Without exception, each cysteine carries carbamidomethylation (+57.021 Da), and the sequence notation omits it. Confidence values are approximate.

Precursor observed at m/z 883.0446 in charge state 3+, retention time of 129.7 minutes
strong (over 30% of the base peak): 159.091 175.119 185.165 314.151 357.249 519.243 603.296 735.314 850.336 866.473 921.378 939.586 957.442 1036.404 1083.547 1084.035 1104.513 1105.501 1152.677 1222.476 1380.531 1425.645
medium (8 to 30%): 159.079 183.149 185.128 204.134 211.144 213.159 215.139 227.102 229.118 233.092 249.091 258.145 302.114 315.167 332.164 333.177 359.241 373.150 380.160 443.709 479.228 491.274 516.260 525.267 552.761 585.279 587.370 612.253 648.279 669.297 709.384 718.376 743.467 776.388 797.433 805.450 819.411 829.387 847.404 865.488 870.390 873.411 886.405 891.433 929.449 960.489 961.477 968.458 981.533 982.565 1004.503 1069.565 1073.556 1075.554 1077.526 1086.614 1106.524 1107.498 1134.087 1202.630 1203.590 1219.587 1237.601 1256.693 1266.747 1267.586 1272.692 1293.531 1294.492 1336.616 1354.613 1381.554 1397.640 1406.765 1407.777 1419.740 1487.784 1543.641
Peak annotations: Imm-W = 159.091, y2 = 204.134, int PE = 227.102, int WD = 302.114, y3-H2O = 315.167, y3 = 333.177, int AWD = 373.150, b8 2+ = 443.709, b9 2+ = 479.228, b4 = 516.260, y5 = 519.243, b10 2+ = 552.761, b5-H2O = 585.279, b5 = 603.296, y6 = 648.279, b12-NH3 2+ = 669.297, y7 = 735.314, b7 = 829.387, y8 = 850.336, b8 = 886.405, y9 = 921.378, a9 = 929.449, b9 = 957.442, y10 = 1036.404, b10 = 1104.513, y11 = 1222.476, b11 = 1267.586, y12 = 1293.531, b12-H2O = 1336.616, b12 = 1354.613, y13 = 1380.531, b13 = 1425.645, y14 = 1543.641
ID: RDMLSPEGAFYSAWDADSEGEEGK, 99%
Calculated monoisotopic mass: 2646.1180 Da; Matched intensity: 48%; Bond coverage: 17 of 23; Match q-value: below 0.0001; Protein match: Spermatogenesis-associated protein 20-like TRX domain-containing protein (aq_2146, O67902); Residues: 305-328; Taxon: Aquifex aeolicus; Residues the ladder does not order: R1-L4, P6-E7, G20-E21, G23-K24
Apparently also in the isolation window: MTVYGEM[Oxidation]PVGVLVVEK (2+), giving b3 = 332.164, y7 = 743.467, y9 = 939.586, y12 = 1272.692

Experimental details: The sample analysed here came from Aquifex aeolicus. Recorded for this sample: strain: VF5; material: cells; medium: SME mineral medium with thiosulfate under H2/CO2; time: late exponential phase; extract: total protein extract (5% SDS), S-Trap digestion. Proteolysis: trypsin. The instrument was Q Exactive, and the fragmentation method was HCD.